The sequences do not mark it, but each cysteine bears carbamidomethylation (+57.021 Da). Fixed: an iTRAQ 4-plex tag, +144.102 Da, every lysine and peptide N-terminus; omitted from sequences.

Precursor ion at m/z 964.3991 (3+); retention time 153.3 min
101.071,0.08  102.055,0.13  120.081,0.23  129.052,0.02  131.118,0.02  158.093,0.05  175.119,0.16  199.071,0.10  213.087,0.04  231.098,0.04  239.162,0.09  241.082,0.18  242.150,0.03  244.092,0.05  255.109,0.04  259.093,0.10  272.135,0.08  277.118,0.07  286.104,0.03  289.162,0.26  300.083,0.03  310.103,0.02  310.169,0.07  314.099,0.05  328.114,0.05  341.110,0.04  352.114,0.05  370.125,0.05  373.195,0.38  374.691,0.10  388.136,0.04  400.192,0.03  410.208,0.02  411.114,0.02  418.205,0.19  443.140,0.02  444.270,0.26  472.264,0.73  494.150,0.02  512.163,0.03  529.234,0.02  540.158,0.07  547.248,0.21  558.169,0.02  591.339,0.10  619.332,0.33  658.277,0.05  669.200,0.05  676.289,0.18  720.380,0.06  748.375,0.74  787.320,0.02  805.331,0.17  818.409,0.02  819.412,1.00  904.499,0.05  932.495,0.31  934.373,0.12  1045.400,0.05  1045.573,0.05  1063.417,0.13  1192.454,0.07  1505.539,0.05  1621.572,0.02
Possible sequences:
1) GGNVFEALIQDDS(+79.97)EEEEEEEENR	0.99
Chemical formula: C112[13C]3H176N30[15N]O54P
Error: -1.1 ppm
Cleavages seen: 16 of 22
Source protein: ATP-binding cassette sub-family F member 1 (Abcf1, Q6P542)
Protein positions: 126-148
Species: Mus musculus
Observed mass: 2890.175 Da
Order not shown by the fragments: G1-N3, Q10-E14
Ion assignments: 819.412 (b7) | 748.375 (b6) | 472.264 (b4) | 373.195 (b3) | 619.332 (b5) | 932.495 (b8) | 444.270 (a4) | 289.162 (y2) | 120.081 (imm(F)) | 547.248 (y4) | 418.205 (y3) | 241.082 (internal EE-H2O) | 676.289 (y5) | 805.331 (y6) | 175.119 (y1) | 1063.417 (y8) | 102.055 (imm(E)) | 934.373 (y7) | 591.339 (a5) | 259.093 (internal EE) | 272.135 (y2-NH3) | 101.071 (imm(Q)) | 277.118 (internal FE) | 1192.454 (y9) | 720.380 (a6) | 244.092 (internal QD) | 1045.400 (y8-H2O) | 370.125 (internal EEE-H2O) | 158.093 (y1-NH3) | 904.499 (a8) | 658.277 (y5-H2O) | 1505.539 (y12-H3PO4) | 1045.573 (b9) | 231.098 (internal EE-CO) | 388.136 (internal EEE) | 400.192 (y3-H2O) | 242.150 (internal IQ) | 529.234 (y4-H2O) | 787.320 (y6-H2O)

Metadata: The sample comes from Mus musculus. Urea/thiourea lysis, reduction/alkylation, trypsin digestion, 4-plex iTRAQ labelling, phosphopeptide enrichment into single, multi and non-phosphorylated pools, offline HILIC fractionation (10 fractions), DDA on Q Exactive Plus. The sample: material: primary astrocytes; extract: singly phosphorylated peptides; fraction: 2. Digestion of the proteins employed trypsin.